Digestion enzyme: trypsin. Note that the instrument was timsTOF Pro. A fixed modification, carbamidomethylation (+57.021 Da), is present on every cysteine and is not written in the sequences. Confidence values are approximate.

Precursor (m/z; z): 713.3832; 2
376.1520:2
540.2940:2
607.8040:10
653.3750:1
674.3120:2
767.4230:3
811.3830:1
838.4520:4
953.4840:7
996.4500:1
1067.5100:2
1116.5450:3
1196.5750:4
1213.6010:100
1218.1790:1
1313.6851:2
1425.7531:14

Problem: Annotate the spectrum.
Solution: 540.2940 (y5), 653.3750 (y6), 767.4230 (y7), 838.4520 (y8), 953.4840 (y9), 1116.5450 (y10), 1213.6010 (y11), 1196.5750 (y11-NH3), 1425.7531 (prec), 376.1520 (int(PYD))

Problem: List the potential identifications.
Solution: LVPYDANIHNAAK 99%

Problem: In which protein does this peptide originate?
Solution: Annexin (Annexin) Family (AM587_10006581, A0A0W8DM90), residues 168 to 180 (shared; other genes: 1).

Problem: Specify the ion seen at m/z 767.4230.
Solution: That peak, m/z 767.4230, is y7: the last 7 residues (NIHNAAK), charge 1+.

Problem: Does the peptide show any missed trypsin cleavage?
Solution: Count: 0.